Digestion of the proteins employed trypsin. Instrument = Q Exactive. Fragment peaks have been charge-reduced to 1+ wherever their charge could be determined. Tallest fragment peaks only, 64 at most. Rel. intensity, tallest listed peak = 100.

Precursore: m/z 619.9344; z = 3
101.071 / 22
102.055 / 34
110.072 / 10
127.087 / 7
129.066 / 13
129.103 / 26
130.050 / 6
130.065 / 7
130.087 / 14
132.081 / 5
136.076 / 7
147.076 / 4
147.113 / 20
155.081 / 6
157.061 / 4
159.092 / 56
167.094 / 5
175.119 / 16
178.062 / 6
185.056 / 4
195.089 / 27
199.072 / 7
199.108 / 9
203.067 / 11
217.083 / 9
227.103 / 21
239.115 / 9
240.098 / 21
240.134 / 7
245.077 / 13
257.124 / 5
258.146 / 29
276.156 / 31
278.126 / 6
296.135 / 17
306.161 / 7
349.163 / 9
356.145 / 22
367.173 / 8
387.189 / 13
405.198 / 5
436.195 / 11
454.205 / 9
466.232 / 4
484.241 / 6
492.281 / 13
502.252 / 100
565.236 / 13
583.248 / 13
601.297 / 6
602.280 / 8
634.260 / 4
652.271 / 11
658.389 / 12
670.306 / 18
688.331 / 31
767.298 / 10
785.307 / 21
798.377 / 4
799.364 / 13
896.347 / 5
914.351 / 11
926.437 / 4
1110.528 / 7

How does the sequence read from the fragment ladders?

Precursor m/z 619.9344 at 3+ works out to 1856.781 Da neutral mass.

y fragments, read from the C-terminus, starting with one water and one proton (19.018):
y1 147.113: +128.095 = K
y2 276.156: +129.043 = E
y3 405.198: +129.042 = E
y4 502.252: +97.054 = P
y5 688.331: +186.079 = W
Taking the last y ion from MH+ leaves 1169.46 = a gap that this step does not resolve

For the b series, read from the N-terminus and start from a proton (1.007):
b2 195.089: +194.082 = a gap that fits G + H (order open)
b3 296.135: +101.046 = T
b4 367.173: +71.038 = A
b5 454.205: +87.032 = S
b6 583.248: +129.043 = E
b8 785.307: +202.059 = a gap that fits A + M, or D + S (order open)
b9 914.351: +129.044 = E

Between the cleavages of b 914.351 and y 688.331, by the precursor mass: 256.11 = a mass that would fit Q + Q

So far the sequence reads [194.082]TASE[202.059]E[256.11]WPEEK, with masses in place of the unread parts.

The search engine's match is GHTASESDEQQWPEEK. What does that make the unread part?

- GH: calculated 194.080, observed 194.082
- SD: calculated 202.059, observed 202.059
- QQ: calculated 256.117, observed 256.11
The whole peptide comes to 1856.781 Da, against 1856.781 measured.

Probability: 0.99
Annotation: [(147.113, "y1"), (276.156, "y2"), (405.198, "y3"), (502.252, "y4"), (688.331, "y5"), (195.089, "b2"), (296.135, "b3"), (367.173, "b4"), (454.205, "b5"), (583.248, "b6"), (785.307, "b8"), (914.351, "b9"), (129.103, "y1-H2O"), (130.087, "y1-NH3"), (258.146, "y2-H2O"), (387.189, "y3-H2O"), (484.241, "y4-H2O"), (798.377, "y6-H2O"), (799.364, "y6-NH3"), (926.437, "y7-H2O"), (278.126, "b3-H2O"), (349.163, "b4-H2O"), (436.195, "b5-H2O"), (565.236, "b6-H2O"), (652.271, "b7-H2O"), (767.298, "b8-H2O"), (896.347, "b9-H2O"), (167.094, "a2"), (185.056, "int(SD-H2O)"), (199.072, "int(SE-H2O)"), (199.108, "int(PE-CO)"), (203.067, "int(SD)"), (217.083, "int(SE)"), (227.103, "int(PE)"), (239.115, "int(HT)"), (245.077, "int(DE)"), (257.124, "int(QQ)"), (356.145, "int(PEE)"), (101.071, "imm. Q"), (102.055, "imm. E"), (110.072, "imm. H"), (159.092, "imm. W")]